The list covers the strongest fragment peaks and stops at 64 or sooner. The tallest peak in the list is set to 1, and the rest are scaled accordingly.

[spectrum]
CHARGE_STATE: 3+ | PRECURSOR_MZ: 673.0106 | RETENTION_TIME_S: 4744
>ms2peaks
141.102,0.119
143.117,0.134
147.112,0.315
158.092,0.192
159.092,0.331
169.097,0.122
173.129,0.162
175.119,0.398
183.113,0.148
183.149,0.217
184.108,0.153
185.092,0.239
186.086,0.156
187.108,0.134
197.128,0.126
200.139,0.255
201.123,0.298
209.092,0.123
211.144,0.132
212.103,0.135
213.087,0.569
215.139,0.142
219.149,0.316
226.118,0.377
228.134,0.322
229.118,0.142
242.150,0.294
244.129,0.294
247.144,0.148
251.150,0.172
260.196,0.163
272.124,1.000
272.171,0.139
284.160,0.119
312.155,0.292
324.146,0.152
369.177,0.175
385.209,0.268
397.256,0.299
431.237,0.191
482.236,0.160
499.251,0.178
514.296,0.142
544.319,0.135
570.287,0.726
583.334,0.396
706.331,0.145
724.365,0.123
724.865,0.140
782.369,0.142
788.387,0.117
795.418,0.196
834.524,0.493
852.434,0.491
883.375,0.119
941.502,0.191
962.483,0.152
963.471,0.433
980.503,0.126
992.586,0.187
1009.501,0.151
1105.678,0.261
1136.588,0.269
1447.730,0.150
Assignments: 141.102 = internal AP-CO, 147.112 = y1, 158.092 = internal NA-CO, 159.092 = immonium W, 169.097 = internal AP, 185.092 = internal PD-CO, 186.086 = internal NA, 200.139 = internal IN-CO, 201.123 = internal DI-CO, 213.087 = internal PD, 228.134 = internal IN, 229.118 = internal DI, 244.129 = a2, 251.150 = internal HL, 260.196 = y2, 272.124 = b2, 312.155 = internal PDV, 324.146 = internal WH, 369.177 = internal PDVG, 385.209 = b3, 397.256 = y3, 482.236 = y8-NH3++, 499.251 = b4, 570.287 = b5, 583.334 = y4, 724.365 = y13++, 724.865 = y13++ 13C, 782.369 = b7, 795.418 = y6, 852.434 = y7, 962.483 = y8-H2O, 963.471 = y8-NH3, 980.503 = y8, 1136.588 = y10, 1447.730 = y13
Putative IDs:
* [Carbamidomethyl]-VDINAPDVGVQGPDWHLK (prob. 0.75)
Neutral mass: 2016.010 Da

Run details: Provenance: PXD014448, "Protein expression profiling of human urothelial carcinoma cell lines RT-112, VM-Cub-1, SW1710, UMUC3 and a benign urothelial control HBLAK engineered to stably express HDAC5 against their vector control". Source organism: Homo sapiens. Experimental condition: strain: UM-UC-3; material: cultured cells; genotype: empty vector control; health: urothelial carcinoma; medium: DMEM GlutaMAX with 10% fetal calf serum. enzyme=trypsin. MS2 spectra: HCD, acquired on Q Exactive.